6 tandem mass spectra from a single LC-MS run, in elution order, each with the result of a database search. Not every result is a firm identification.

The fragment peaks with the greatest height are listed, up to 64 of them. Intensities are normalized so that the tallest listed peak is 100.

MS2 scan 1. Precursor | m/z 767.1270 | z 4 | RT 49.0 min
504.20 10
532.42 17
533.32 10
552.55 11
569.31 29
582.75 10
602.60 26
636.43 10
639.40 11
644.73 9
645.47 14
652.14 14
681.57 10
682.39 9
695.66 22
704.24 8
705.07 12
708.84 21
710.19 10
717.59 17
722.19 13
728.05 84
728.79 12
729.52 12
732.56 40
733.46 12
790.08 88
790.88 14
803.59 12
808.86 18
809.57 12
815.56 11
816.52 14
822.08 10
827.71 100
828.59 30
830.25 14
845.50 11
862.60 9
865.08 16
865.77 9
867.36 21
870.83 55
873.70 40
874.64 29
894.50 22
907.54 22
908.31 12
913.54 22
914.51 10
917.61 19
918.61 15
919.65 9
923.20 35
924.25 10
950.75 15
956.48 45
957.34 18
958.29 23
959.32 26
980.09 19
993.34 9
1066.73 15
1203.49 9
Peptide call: QAEQELADAH[Carbamidomethyl]EQLNEVSAQNASISAAKR, low or QAEQELAD[Carbamidomethyl]AHEQLNEVSAQNASISAAKR, very low or QAEQELADAHE[Carbamidomethyl]QLNEVSAQNASISAAKR, very low
Localization is not certain.
Measured neutral mass: 3064.479 Da
Marked peaks for the first candidate: {"y5": 532.42, "b5-NH3": 569.31, "y6": 645.47, "y20³⁺": 728.05, "y7": 732.56, "y7 isotope": 733.46, "y22³⁺": 790.08, "y8": 803.59, "y23³⁺": 827.71, "y16²⁺": 830.25, "y24³⁺": 870.83, "b15-H2O²⁺": 873.70, "y9": 917.61, "b16-H2O²⁺": 923.20, "b9": 956.48, "b9 isotope": 957.34}

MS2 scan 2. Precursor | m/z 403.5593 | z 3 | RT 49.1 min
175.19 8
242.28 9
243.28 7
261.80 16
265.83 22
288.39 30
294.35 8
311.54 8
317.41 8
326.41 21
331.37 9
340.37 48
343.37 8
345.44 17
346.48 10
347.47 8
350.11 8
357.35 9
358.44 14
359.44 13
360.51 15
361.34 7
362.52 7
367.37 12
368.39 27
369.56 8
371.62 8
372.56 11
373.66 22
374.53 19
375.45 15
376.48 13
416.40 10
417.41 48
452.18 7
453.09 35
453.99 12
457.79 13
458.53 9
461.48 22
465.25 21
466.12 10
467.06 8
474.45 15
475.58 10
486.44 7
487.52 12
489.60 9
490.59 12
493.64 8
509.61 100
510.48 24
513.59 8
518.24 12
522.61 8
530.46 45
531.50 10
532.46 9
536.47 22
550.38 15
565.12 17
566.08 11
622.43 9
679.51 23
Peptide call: LH[Carbamidomethyl]ELELELR, very low or [Carbamidomethyl]-LHELELELR, very low or LHE[Carbamidomethyl]LELELR, very low
Localization is not certain.
Measured neutral mass: 1207.656 Da
Marked peaks for the first candidate: {"y1": 175.19, "y4²⁺": 265.83, "y2": 288.39, "b5²⁺": 340.37, "y3": 417.41, "b7²⁺": 461.48, "y4": 530.46, "y4 isotope": 531.50, "b4": 550.38, "b5": 679.51}

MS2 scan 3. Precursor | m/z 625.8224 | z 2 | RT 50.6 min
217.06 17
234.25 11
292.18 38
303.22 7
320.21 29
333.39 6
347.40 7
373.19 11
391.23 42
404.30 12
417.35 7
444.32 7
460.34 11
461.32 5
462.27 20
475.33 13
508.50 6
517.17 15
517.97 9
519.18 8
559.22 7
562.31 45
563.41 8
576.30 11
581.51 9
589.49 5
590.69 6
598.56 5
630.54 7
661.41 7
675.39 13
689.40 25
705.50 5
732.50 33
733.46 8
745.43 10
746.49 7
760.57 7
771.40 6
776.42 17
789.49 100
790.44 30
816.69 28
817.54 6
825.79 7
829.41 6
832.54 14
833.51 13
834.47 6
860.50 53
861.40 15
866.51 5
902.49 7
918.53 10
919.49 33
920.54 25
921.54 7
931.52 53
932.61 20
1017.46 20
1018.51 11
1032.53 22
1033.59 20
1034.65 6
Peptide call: [Carbamidomethyl]-DFAAGGISAAVSK, very low or D[Carbamidomethyl]FAAGGISAAVSK, very low
Localization is not certain.
Measured neutral mass: 1249.630 Da
Marked peaks for the first candidate: {"y2": 234.25, "a2": 292.18, "b2": 320.21, "y3": 333.39, "b3-H2O": 373.19, "b3": 391.23, "y4": 404.30, "b4-H2O": 444.32, "b4": 462.27, "y5": 475.33, "b6-NH3": 559.22, "y6": 562.31, "y6 isotope": 563.41, "b6": 576.30, "a7": 661.41, "y7": 675.39, "b7": 689.40, "y8": 732.50, "y8 isotope": 733.46, "y9-H2O": 771.40, "b8": 776.42, "y9": 789.49, "y9 isotope": 790.44, "b9-H2O": 829.41, "y10": 860.50, "y10 isotope": 861.40, "b10": 918.53, "y11": 931.52, "y11 isotope": 932.61, "b11": 1017.46, "b11 isotope": 1018.51}

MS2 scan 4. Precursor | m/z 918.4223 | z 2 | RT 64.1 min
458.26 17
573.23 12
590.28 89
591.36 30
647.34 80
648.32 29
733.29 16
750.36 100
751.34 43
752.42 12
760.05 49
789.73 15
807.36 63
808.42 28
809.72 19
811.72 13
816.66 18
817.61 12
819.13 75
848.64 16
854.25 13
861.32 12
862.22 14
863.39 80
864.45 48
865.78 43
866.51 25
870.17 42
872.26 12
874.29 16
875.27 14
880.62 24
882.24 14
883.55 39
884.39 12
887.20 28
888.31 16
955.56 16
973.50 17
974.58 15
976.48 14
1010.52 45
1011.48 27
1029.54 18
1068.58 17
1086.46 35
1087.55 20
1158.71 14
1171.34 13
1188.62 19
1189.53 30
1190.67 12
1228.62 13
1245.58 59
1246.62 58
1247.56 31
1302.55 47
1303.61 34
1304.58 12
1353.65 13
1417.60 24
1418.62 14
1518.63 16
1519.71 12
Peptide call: GFITD[Carbamidomethyl]GPDILC[Carbamidomethyl]PDC[Carbamidomethyl]AK, low or GFITDGPD[Carbamidomethyl]ILC[Carbamidomethyl]PDC[Carbamidomethyl]AK, very low
Localization is not certain.
Measured neutral mass: 1834.830 Da
Marked peaks for the first candidate: {"y5-NH3 or b5-H2O": 573.23, "y5": 590.28, "b6": 648.32, "y6-NH3": 733.29, "y6": 750.36, "y6 isotope": 751.34, "y13²⁺": 760.05, "y14²⁺": 816.66, "y7": 863.39, "y7 isotope": 864.45, "b9-H2O": 955.56, "b9": 973.50, "y8": 976.48, "b10-H2O": 1068.58, "b10": 1086.46, "b10 isotope": 1087.55, "y10": 1188.62, "b11-H2O": 1228.62, "y11": 1245.58, "y12": 1417.60, "y12 isotope": 1418.62, "y13": 1518.63, "y13 isotope": 1519.71}

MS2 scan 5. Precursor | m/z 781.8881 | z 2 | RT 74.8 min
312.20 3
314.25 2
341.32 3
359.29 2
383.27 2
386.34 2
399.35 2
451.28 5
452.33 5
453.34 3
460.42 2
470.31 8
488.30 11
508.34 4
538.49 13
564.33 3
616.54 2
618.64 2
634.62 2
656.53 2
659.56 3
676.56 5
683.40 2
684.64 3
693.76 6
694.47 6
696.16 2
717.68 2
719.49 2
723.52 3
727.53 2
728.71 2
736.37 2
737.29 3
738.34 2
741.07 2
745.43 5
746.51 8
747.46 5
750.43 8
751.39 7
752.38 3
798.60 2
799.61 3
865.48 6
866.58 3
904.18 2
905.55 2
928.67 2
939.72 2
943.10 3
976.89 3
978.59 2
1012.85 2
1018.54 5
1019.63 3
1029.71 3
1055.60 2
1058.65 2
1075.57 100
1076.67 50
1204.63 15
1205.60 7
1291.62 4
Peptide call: ASSLEPLDE[Carbamidomethyl]LFER, low or ASSLEPLD[Carbamidomethyl]ELFER, very low or ASSLEPLDELFE[Carbamidomethyl]R, very low
Localization is not certain.
Measured neutral mass: 1561.762 Da
Marked peaks for the first candidate: {"b4-H2O": 341.32, "b4": 359.29, "y3": 451.28, "b5-H2O": 470.31, "b5": 488.30, "y8²⁺": 538.49, "y4": 564.33, "y12²⁺": 746.51, "y5": 750.43, "y6": 865.48, "y6 isotope": 866.58, "y7": 978.59, "y8-NH3": 1058.65, "y8": 1075.57, "y8 isotope": 1076.67, "y9": 1204.63, "y9 isotope": 1205.60}

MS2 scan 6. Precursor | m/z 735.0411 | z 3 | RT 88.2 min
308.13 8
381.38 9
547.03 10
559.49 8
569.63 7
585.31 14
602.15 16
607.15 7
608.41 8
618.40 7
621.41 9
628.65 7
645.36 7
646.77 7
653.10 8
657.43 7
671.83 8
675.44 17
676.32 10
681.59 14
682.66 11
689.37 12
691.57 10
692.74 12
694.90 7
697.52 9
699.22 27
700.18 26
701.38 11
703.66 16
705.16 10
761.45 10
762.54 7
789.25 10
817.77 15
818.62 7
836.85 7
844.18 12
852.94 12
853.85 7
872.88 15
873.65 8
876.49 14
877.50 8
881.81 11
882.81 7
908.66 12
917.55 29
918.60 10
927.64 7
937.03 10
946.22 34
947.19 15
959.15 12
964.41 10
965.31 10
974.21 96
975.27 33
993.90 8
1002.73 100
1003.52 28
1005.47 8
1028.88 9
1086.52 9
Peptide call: [Carbamidomethyl]-AKLEQTLDELEDSLEREK, very low or AKLE[Carbamidomethyl]QTLDELEDSLEREK, very low or AKLEQTLDE[Carbamidomethyl]LEDSLEREK, very low or AK[Carbamidomethyl]LEQTLDELEDSLEREK, very low
Localization is not certain.
Measured neutral mass: 2202.101 Da
Marked peaks for the first candidate: {"y6²⁺": 381.38, "y5-NH3": 657.43, "y6": 761.45, "y13²⁺": 789.25, "y14²⁺": 852.94, "y7": 876.49, "y7 isotope": 877.50, "y15²⁺": 917.55, "b16²⁺": 964.41, "y16²⁺": 974.21, "y8": 1005.47, "b17²⁺ or y17-H2O²⁺": 1028.88}

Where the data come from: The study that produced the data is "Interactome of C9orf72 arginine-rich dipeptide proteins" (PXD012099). The sample was sourced from Drosophila melanogaster. Sample conditions: material: brain (adult neurons); genotype: elavGS-driven polyPR (90-100 repeats) with GSTAP tag; treatment: bait: polyPR; extract: tandem affinity purification (GSTAP). Proteins were proteolysed with trypsin. Recorded with CID fragmentation (instrument: LTQ Orbitrap Velos). MS2 resolution: low (0.5 m/z tolerance).